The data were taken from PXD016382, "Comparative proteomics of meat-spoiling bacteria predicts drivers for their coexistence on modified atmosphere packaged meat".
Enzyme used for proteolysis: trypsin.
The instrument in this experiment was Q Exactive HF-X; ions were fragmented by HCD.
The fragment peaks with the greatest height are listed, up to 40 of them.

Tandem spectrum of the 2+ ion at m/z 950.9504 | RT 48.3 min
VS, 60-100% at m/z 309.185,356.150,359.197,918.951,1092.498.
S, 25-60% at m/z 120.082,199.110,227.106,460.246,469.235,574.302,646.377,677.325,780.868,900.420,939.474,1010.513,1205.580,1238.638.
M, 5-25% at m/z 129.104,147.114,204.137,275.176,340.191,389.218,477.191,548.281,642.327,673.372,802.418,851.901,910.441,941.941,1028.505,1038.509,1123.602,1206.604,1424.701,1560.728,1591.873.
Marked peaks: 147.114 -> y1 | 204.137 -> y2 | 275.176 -> y3 | 389.218 -> y4 | 574.302 -> y6 | 673.372 -> y7 | 802.418 -> y8 | 939.474 -> y9 | 1010.513 -> y10 | 1123.602 -> y11 | 1238.638 -> y12 | 1424.701 -> y13 | 851.901 -> y15^2 | 900.420 -> y16^2 | 199.110 -> b2 | 477.191 -> b4 | 129.104 -> y1-H2O | 918.951 -> p-CH4SO^2 | 941.941 -> p-H2O^2
Call: TPMM[Oxidation]WDIAHEVGQNAGK
Confidence: 70%
Lower-ranked matches: TPM[Oxidation]MWDIAHEVGQNAGK (prob. 30%)